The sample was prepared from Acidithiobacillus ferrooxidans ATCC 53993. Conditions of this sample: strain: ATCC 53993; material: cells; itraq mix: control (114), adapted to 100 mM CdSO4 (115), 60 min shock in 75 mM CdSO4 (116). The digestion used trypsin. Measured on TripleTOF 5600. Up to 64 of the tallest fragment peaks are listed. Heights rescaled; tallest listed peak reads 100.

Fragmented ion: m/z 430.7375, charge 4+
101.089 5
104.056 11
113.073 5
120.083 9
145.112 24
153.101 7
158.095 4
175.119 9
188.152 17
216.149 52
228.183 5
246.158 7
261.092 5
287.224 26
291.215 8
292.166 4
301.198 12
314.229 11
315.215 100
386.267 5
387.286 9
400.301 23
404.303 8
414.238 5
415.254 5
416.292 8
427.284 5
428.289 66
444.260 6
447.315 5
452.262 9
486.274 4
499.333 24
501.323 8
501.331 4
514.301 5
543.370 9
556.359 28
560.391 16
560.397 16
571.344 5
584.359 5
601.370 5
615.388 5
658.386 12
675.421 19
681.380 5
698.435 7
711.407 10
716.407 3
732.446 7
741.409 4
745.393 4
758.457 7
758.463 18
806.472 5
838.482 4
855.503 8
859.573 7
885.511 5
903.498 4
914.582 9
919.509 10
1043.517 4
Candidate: [+144.1021]-AVIAGM[+15.9949]NPMDLK[+144.1021]R
Match confidence: fairly confident, 90%
Competing matches: [+144.1021]-AVIAGMNPM[+15.9949]DLK[+144.1021]R (doubtful, 10%)
These differ only in where the modification sits.
Modifications: an iTRAQ 4-plex tag on the N-terminus, oxidation on M6 and an iTRAQ 4-plex tag on K12
Elemental formula: C68[13C]6H130N20[15N]2O20S2
Calculated monoisotopic mass: 1718.9415 Da
Mass error: -12.0 ppm
Explained intensity: 46%
Cleavages seen: 10 of 12
Fragment assignments, taking the likeliest candidate: y1-NH3 at 158.095; y1 at 175.119; a1 at 188.152; b1 at 216.149; a2 at 287.224; b2 at 315.215; a3 at 400.301; y2 at 447.315; y6++ at 452.262; b4 at 499.333; y3-NH3 at 543.370; b5 at 556.359; y3 at 560.397; y4 at 675.421; y5 at 806.472; y6-H2O at 885.511